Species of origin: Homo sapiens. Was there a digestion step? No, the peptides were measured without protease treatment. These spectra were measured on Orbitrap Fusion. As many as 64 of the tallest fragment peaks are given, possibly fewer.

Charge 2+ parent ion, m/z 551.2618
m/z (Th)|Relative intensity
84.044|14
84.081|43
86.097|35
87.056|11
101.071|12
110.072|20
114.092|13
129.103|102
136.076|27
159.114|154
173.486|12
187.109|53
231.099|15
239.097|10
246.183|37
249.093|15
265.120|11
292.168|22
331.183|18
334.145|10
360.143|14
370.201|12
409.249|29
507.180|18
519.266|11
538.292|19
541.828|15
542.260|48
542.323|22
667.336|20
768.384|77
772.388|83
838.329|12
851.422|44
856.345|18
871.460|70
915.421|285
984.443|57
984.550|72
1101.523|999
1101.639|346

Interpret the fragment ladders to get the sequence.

Precursor m/z 551.2618, charge 2+, neutral mass 1100.509 Da.

y series, C-terminal residue first, counted from water plus a proton (19.018):
y2 246.183: +227.165 = a gap that may be K + V (this step gives no order)
y3 409.249: +163.066 = Y
y4 538.292: +129.043 = E
y5 667.336: +129.044 = E
y6 768.384: +101.048 = T
y7 915.421: +147.037 = M(+15.99)
Remaining mass between the last y ion and MH+: 186.10 = a gap that may be W, or S + V (this step gives no order)

b ladder, read from the N-terminal end, beginning with a proton (1.007):
b2 187.109: +186.102 = a gap that may be S + V (this step gives no order)
b3 334.145: +147.036 = M(+15.99)
b ion 856.345: +522.200 = a stretch of undetermined residues
b ion 984.443: +128.098 = K
From the final b ion to the whole peptide (MH+ minus water): 99.06 = V

That gives <186.102>M(ox)TEEYKV; these steps do not settle the rest.

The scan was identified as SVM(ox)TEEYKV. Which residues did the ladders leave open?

SV accounts for the 186.102 gap (calc. 186.100).
The peptide's calculated mass is 1100.506 Da.

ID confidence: 99%
Explained peaks: 84.044 = immonium E-H2O | 84.081 = immonium K-NH3 | 136.076 = immonium Y | 159.114 = a2 | 187.109 = b2 | 246.183 = y2 | 334.145 = b3 | 360.143 = int TEE | 409.249 = y3 | 507.180 = int M(ox)TEE | 519.266 = prec-CH4SO(2+) | 538.292 = y4 | 542.260 = prec-H2O(2+) | 667.336 = y5 | 768.384 = y6 | 838.329 = b7-H2O | 851.422 = y7-CH4SO | 856.345 = b7 | 915.421 = y7 | 984.443 = b8 | 1101.523 = prec